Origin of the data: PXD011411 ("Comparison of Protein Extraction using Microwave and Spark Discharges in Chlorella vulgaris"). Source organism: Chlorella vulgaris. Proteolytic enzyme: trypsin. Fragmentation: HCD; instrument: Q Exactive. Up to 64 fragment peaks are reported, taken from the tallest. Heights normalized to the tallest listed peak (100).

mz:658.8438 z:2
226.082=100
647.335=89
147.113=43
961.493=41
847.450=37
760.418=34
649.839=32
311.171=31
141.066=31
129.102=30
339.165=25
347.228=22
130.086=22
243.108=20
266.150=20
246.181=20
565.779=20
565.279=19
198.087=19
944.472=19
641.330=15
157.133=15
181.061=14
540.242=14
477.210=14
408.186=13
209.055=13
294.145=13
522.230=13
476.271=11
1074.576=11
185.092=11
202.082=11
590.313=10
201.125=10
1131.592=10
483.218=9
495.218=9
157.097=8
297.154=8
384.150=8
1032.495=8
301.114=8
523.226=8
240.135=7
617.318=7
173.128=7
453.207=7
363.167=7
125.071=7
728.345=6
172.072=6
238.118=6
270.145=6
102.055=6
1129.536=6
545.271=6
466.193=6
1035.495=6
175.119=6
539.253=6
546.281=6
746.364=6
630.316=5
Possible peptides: {"(cam)-QGLNSIGNETVK": 0.60}
Neutral mass: 1315.673 Da
Ion assignments:
y1	147.113
y2	246.181
y3	347.228
y4	476.271
y5	590.313
y6	647.335
y7	760.418
y8	847.450
y9	961.493
y10	1074.576
y11	1131.592
b2	243.108
y1-18	129.102
y1-17	130.086
y9-17	944.472
b2-17	226.082
b3-17	339.165
b4-17	453.207
b5-18	539.253
b5-17	540.242
precursor-18^2+	649.839
internal-GN	172.072
internal-SI-28	173.128
internal-SI	201.125
internal-NS	202.082
internal-GNE	301.114
immonium E	102.055